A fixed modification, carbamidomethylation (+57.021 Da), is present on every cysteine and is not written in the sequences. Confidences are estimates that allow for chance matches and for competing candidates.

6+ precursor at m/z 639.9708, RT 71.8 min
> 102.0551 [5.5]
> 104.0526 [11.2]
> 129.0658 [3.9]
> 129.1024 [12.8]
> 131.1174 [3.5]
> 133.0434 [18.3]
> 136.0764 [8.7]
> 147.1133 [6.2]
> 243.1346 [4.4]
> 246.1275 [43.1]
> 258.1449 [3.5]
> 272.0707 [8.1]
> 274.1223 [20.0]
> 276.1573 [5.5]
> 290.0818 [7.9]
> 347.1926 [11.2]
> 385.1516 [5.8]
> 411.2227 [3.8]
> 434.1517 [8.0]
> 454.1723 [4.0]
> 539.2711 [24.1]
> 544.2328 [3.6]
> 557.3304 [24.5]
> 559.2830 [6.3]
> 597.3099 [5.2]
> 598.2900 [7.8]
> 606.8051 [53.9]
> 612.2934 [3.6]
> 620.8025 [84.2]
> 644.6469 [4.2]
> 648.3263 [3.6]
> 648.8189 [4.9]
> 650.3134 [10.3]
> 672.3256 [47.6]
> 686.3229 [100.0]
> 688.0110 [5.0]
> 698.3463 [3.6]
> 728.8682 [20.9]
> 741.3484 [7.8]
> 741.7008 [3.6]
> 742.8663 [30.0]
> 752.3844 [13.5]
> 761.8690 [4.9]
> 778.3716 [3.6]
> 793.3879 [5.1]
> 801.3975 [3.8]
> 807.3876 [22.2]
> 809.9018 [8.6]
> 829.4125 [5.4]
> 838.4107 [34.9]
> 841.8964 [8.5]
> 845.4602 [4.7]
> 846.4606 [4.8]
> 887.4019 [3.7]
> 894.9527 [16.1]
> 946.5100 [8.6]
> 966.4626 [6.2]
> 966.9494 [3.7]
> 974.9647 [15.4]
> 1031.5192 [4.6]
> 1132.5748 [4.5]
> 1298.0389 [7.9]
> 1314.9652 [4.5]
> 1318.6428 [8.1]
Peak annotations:
102.0551	imm E
104.0526	imm M
129.1024	y_1-H2O
133.0434	imm C(cam)
136.0764	imm Y
147.1133	y_1
243.1346	internal LE
246.1275	internal CL-CO
258.1449	y_2-H2O
272.0707	internal EC-H2O
274.1223	internal CL
276.1573	y_2
290.0818	internal EC
347.1926	y_3
411.2227	internal PIAE
434.1517	internal CLC
539.2711	b_9^2
557.3304	y_5
559.2830	y_15^3
612.2934	b_10-NH3^2
620.8025	b_10^2
650.3134	y_17^3
686.3229	b_11^2
688.0110	y_18^3
741.3484	y_19^3
742.8663	b_12^2
752.3844	y_13^2
801.3975	y_14-NH3^2
807.3876	b_13^2
809.9018	y_14^2
829.4125	y_15-H2O^2
838.4107	y_15^2
845.4602	y_7
846.4606	y_7+i
887.4019	b_14^2
894.9527	y_16^2
946.5100	y_8
966.4626	y_17-NH3^2
974.9647	y_17^2
1031.5192	y_18^2
1132.5748	y_9
1318.6428	y_11
Best hit: WRRPHETGGYMLECLCLGN(+0.98)GKGEWTCKPIAEK
Confidence: confident
Not ruled out: none in contention
Mods: deamidation on N19; Molecular formula: C166H256N48O49S4; Calculated mass: 3833.7899 Da; Precursor error: -2.3 ppm; Protein match: Fibronectin (Fn1, P11276); Precursor neutral mass: 3833.781 Da; Residues whose order the peaks leave open: W1-G9, G20-K21, G22-E23, C26-K27, P28-I29

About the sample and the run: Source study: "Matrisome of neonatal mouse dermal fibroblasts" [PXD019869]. The sample was taken from Mus musculus. The sample: material: extracellular matrix deposited by neonatal dermal fibroblasts; genotype: wild type; extract: decellularized matrix, urea solubilized, deglycosylated, Lys-C/trypsin digest. The proteins had been digested by trypsin. Note that the instrument was LTQ Orbitrap Velos.